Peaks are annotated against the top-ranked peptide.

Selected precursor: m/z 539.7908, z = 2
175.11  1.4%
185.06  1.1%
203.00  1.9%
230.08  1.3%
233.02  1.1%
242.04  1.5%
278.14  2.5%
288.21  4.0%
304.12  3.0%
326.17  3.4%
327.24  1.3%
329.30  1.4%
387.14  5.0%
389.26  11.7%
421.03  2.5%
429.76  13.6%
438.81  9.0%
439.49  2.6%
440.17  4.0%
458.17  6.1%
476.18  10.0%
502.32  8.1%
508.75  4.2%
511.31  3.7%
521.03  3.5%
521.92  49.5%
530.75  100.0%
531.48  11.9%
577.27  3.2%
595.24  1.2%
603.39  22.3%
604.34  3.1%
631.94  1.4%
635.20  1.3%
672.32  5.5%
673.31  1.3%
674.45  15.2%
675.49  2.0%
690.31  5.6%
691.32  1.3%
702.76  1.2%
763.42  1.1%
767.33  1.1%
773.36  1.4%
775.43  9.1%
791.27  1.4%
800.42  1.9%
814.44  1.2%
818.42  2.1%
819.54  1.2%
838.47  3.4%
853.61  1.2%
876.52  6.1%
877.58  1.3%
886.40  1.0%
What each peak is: 288.21 (y2) | 389.26 (y3) | 476.18 (y4) | 577.27 (y5) | 387.14 (b4) | 502.32 (b5) | 603.39 (b6) | 690.31 (b7) | 458.17 (y4-H2O) | 674.45 (y6-H2O) | 672.32 (b7-H2O) | 530.75 (parent-H2O++) | 604.34 (b6 M+1) | 673.31 (b7-H2O M+1) | 675.49 (y6-H2O M+1) | 691.32 (b7 M+1)
Ranking:
1) VSSLDTSTHK[Label:2H(4)] | about even, 40%
2) MTRITPTMK | less likely, 30%
3) anything else | less likely, 30%
More than one peptide fits the precursor and some of the fragments.
Measured neutral mass: 1077.567 Da

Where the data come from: Taxon: Homo sapiens. Conditions of this sample: strain: HEK293 Flp-In T-REx; material: GFP-Trap immunoprecipitate from whole-cell extract; treatment: doxycycline induction of GFP-tagged bait; time: 3 h induction; extract: SDS-PAGE gel slices, in-gel trypsin digest; mixed silac conditions: parental control cells (light), GFP-NHP2 (medium), GFP-GAR1 (heavy). The digesting enzyme was trypsin. Data acquired on LTQ Orbitrap Elite. Expect fragment mass errors of up to 0.5 m/z.